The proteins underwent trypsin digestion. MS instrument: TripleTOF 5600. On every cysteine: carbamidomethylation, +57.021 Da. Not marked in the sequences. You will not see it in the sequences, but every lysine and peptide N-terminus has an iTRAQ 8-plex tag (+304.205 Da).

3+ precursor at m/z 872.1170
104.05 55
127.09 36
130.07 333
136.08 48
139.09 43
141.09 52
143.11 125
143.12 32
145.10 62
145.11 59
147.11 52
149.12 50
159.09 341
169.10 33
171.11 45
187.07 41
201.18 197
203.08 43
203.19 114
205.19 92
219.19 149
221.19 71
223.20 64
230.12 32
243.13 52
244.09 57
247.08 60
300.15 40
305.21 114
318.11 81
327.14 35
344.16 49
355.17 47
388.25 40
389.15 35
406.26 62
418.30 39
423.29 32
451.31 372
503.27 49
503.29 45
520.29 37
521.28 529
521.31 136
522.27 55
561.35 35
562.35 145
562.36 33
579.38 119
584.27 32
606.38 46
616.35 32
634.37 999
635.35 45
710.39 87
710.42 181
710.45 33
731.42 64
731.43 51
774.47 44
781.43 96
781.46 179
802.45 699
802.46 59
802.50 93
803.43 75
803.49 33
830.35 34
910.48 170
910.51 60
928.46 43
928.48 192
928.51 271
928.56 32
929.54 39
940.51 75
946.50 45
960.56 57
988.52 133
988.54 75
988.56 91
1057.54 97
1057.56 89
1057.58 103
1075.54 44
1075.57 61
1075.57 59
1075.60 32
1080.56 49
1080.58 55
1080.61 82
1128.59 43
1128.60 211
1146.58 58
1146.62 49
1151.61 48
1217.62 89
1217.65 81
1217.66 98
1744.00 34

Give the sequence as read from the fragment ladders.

The precursor appears at m/z 872.1170 with charge 3+; its neutral mass is 2613.329 Da.

The y-ion series, read from the C-terminus, with a start of 19.018 (water plus a proton):
y1 451.31: +432.29 = K(+304.21)
y2 579.38: +128.07 = Q
y3 710.42: +131.04 = M
y4 781.46: +71.04 = A
y ion 1080.61: +299.15 = a gap (could be L/I + W, in either order)
From the end of the y ladder to the whole peptide (MH+): 1533.73 = a gap, not read here

Here is the b series, read from the N-terminus and starting from a proton (1.007):
b1 406.26: +405.25 = T with the terminal +304.21
b2 521.28: +115.02 = D
b3 634.37: +113.09 = L/I
b4 731.43: +97.06 = P
b5 802.46: +71.03 = A
b6 988.54: +186.08 = W
b7 1075.57: +87.03 = S
b8 1146.62: +71.05 = A
b9 1217.65: +71.03 = A

Given the precursor mass, the b ion at 1217.65 and the y ion at 1080.61 break bonds that are 317.08 apart: a gap, not read here

From these steps alone: TDLPAWSAA[317.08][299.15]AMQK. Any L could be I.

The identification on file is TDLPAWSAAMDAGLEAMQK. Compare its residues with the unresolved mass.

MDA weighs 317.105, for the gap of 317.08.
GLE weighs 299.148, for the gap of 299.15.
Its calculated mass is 2613.339 Da, and the precursor gives 2613.329.

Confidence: 99%
Annotation: 634.37 b(3); 521.28 b(2); 451.31 y(1); 159.09 immonium W; 1128.60 b(8)-H2O; 710.42 y(3); 781.46 y(4); 562.35 y(2)-NH3; 579.38 y(2); 305.21 intact tag; 1057.56 b(7)-H2O; 1080.61 y(7); 1217.65 b(9); 318.11 AMD internal; 988.54 b(6); 406.26 b(1); 247.08 MD internal; 1075.57 b(7); 802.46 b(5); 244.09 DAG internal; 104.05 immonium M; 243.13 LE internal; 731.43 b(4); 1146.62 b(8); 355.17 PAW internal; 606.38 a(3); 171.11 GL internal; 774.47 a(5); 203.08 AM internal; 187.07 DA internal; 389.15 AAMD internal; 169.10 PA internal; 230.12 SAA internal